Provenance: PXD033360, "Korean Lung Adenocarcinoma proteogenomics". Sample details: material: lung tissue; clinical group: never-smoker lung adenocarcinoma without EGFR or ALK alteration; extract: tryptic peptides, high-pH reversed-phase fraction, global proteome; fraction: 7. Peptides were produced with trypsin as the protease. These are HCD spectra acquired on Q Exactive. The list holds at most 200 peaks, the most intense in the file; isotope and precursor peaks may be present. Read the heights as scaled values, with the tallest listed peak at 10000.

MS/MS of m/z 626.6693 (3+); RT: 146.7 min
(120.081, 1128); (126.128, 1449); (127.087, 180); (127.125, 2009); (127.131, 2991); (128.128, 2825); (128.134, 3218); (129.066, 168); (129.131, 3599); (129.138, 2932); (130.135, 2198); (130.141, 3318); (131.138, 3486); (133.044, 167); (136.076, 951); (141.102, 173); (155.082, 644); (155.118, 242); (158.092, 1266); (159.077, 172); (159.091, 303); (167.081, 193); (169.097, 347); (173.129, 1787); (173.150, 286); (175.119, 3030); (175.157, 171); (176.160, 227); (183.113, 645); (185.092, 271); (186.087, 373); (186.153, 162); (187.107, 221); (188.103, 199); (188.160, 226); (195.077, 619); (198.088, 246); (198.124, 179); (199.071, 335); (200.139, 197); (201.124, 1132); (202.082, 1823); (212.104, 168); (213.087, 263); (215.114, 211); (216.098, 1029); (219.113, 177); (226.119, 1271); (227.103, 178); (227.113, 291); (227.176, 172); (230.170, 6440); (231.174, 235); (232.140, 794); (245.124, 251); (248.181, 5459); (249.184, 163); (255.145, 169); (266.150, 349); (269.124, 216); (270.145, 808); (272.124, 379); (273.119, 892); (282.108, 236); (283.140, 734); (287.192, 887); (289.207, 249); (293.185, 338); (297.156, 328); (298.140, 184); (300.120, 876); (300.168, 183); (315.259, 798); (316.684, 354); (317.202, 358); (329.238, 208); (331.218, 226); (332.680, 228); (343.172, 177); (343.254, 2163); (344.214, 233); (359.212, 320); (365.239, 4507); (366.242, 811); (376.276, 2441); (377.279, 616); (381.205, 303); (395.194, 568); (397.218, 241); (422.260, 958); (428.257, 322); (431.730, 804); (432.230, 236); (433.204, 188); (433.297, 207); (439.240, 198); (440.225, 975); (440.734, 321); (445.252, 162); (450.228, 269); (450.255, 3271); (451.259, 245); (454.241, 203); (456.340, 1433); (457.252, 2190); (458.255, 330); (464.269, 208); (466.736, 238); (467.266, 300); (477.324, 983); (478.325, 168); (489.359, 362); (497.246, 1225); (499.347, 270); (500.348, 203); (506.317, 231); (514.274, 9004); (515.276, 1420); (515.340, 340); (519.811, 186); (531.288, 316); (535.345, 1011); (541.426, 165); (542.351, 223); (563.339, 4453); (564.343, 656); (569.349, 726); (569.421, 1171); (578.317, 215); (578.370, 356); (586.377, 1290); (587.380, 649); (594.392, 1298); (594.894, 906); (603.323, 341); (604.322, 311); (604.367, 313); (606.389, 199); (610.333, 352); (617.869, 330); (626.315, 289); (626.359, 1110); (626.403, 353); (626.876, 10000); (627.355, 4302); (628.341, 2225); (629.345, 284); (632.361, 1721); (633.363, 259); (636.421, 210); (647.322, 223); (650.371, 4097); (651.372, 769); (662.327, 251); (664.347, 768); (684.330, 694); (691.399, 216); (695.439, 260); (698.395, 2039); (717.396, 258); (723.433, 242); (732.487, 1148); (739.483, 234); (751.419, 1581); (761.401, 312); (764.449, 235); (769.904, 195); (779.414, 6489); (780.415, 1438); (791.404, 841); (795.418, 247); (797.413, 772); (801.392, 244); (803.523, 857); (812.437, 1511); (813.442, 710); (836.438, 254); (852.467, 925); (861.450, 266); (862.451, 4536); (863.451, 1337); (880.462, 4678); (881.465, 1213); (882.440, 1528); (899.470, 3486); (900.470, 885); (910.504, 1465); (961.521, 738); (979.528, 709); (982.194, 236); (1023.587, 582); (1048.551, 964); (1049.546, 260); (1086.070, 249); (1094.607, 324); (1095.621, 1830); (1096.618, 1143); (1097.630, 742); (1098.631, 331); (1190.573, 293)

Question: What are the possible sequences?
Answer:
  (tmt)-GYLSETVSNALGPQGR | confident

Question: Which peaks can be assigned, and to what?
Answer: 514.274 = y(5), 779.414 = b(5), 230.170 = tag ion, 880.462 = b(6), 862.451 = b(6)-H2O, 563.339 = b(3), 650.371 = b(4), 129.131 = reporter ion, 131.138 = reporter ion, 899.470 = y(9), 130.141 = reporter ion, 450.255 = b(2), 128.134 = reporter ion, 175.119 = y(1), 127.131 = reporter ion, 129.138 = reporter ion, 128.128 = reporter ion, 130.135 = reporter ion, 457.252 = y(4), 698.395 = y(7), 127.125 = reporter ion, 202.082 = internal SN, 173.129 = internal LS-CO, 632.361 = b(4)-H2O, 751.419 = a(5), 882.440 = y(9)-NH3, 812.437 = y(8), 126.128 = reporter ion, 780.415 = b(5) 13C, 515.276 = y(5) 13C, 863.451 = b(6)-H2O 13C, 226.119 = internal PQ, 158.092 = y(1)-NH3, 497.246 = y(5)-NH3, 881.465 = b(6) 13C, 201.124 = internal LS, 535.345 = a(3), 440.225 = y(4)-NH3, 1048.551 = b(8)-H2O, 422.260 = a(2), 136.076 = imm(Y), 852.467 = a(6), 273.119 = internal SNA, 287.192 = b(1), 900.470 = y(9) 13C, 232.140 = y(2), 651.372 = b(4) 13C, 961.521 = b(7)-H2O, 283.140 = internal GPQ, 813.442 = y(8) 13C, 979.528 = b(7), 564.343 = b(3) 13C, 183.113 = internal LS-H2O, 155.082 = internal GP, 186.087 = internal NA, 610.333 = y(6)-NH3, 169.097 = internal VS-H2O, 458.255 = y(4) 13C, 761.401 = b(5)-H2O, 1049.546 = b(8)-H2O 13C, 633.363 = b(4)-H2O 13C, 795.418 = y(8)-NH3, 451.259 = b(2) 13C, 231.174 = tag ion 13C, 187.107 = internal VS, 215.114 = y(2)-NH3, 439.240 = y(4)-H2O, 127.087 = internal GP-CO, 198.124 = internal PQ-CO, 343.172 = y(3)-NH3

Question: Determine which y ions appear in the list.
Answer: y1, y2, y4, y5, y7, y8 and y9.